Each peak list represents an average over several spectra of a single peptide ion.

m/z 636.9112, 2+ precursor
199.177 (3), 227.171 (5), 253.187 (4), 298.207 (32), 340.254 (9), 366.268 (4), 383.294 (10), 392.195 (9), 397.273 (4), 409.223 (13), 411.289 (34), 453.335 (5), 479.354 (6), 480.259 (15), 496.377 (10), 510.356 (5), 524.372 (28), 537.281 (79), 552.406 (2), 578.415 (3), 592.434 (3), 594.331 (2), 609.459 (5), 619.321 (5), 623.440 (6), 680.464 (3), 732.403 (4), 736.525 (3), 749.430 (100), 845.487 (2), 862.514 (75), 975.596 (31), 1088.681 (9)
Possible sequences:
#1 ALLLLLVGAPHR (confidence 99%)
PTMs: none | Monoisotopic mass: 1271.8078 Da | Share of listed intensity explained: 91% | Backbone bonds with an ion: 7 of 11
Peak identities: 199.177 -> int LL-CO, 227.171 -> int LL, 298.207 -> b3, 340.254 -> int LLL, 383.294 -> a4, 392.195 -> y3-NH3, 409.223 -> y3, 411.289 -> b4, 453.335 -> int LLLL, 480.259 -> y4, 496.377 -> a5, 524.372 -> b5, 537.281 -> y5, 619.321 -> y6-NH3, 732.403 -> y7-NH3, 736.525 -> b7, 749.430 -> y7, 845.487 -> y8-NH3, 862.514 -> y8, 975.596 -> y9, 1088.681 -> y10

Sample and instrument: The sample was taken from Zea mays. Precursor fragmentation: CID.